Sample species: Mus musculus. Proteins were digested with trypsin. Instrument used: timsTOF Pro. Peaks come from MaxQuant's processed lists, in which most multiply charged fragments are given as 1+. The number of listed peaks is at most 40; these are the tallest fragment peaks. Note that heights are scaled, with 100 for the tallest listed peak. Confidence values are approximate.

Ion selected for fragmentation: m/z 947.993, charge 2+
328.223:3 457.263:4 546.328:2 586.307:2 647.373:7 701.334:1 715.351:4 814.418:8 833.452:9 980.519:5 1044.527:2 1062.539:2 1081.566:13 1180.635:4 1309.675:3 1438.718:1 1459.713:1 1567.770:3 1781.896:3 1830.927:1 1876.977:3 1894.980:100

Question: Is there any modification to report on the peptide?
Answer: Yes - hydroxyisobutyrylation on K2.

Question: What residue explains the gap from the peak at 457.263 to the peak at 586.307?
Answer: Gap: 129.044 | Match: glutamate (E) | Residue mass: 129.043

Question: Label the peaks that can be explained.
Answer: 328.223 b2, 457.263 b3, 546.328 y5, 586.307 b4, 647.373 y6, 715.351 b5, 814.418 b6, 833.452 y7, 980.519 y8, 1044.527 b8-H2O, 1062.539 b8, 1081.566 y9, 1180.635 y10, 1309.675 y11, 1438.718 y12, 1459.713 b11-H2O, 1567.770 y13, 1781.896 y14, 1894.980 precursor

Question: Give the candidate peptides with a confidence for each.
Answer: LK(+86.04)EEEVTFWTQSLAK
Estimated confidence: 0.90
Alternatives: nothing close